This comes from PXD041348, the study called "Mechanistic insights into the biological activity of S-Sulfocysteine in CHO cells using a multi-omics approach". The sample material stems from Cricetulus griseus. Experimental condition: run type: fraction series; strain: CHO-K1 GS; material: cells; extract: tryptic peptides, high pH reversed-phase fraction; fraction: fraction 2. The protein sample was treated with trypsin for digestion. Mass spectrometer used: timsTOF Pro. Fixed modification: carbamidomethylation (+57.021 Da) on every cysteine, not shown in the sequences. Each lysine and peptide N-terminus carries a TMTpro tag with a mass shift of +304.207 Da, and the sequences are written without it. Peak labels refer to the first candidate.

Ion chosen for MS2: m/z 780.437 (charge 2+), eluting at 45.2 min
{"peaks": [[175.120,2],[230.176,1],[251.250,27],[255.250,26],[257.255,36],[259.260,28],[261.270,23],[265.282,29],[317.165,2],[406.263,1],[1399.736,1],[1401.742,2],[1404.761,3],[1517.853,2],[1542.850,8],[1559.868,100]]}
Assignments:
precursor: 1559.868
y1: 175.120
b1: 406.263
Top candidate: TMEEASKR
Probability: 90%
Competing matches: none close
Share of listed intensity explained: 36%
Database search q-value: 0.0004
Precursor neutral mass: 1558.859 Da